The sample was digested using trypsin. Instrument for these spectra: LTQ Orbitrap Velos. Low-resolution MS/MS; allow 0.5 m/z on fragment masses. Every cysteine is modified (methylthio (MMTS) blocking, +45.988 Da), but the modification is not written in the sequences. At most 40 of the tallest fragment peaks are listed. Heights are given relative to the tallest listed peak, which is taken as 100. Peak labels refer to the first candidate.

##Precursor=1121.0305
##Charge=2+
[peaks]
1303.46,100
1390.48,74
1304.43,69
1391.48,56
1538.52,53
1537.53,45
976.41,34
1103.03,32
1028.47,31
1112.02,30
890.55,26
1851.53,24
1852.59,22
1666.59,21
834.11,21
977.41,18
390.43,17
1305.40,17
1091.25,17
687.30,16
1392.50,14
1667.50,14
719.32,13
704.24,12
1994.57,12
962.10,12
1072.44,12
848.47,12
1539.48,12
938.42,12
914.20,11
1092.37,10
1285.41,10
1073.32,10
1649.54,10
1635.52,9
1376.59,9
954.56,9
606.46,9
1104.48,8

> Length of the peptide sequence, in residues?
A total of 20 residues.

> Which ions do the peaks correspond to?
719.32 [y7], 848.47 [y8 +E], 976.41 [y9 +K], 1091.25 [y10 +D], 1303.46 [y12 +PD], 1390.48 [y13 +S], 1537.53 [y14 +F], 1666.59 [y15 +E], 890.55 [y16++ +L], 1028.47 [y18++ +FE], 704.24 [b6], 938.42 [b8 +FS], 1635.52 [b14], 1851.53 [b16 +TD], 962.10 [b17++ +A], 1285.41 [y12-H2O], 1649.54 [y15-NH3], 834.11 [b7-NH3], 1376.59 [b12-NH3], 1112.02 [prec-H2O++], 977.41 [y9 iso1], 1092.37 [y10 iso1], 1304.43 [y12 iso1], 1391.48 [y13 iso1], 1538.52 [y14 iso1], 1667.50 [y15 iso1], 1852.59 [b16 iso1]

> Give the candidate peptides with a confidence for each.
ANFELEFSPDDKELTDAATK
Confidence: confident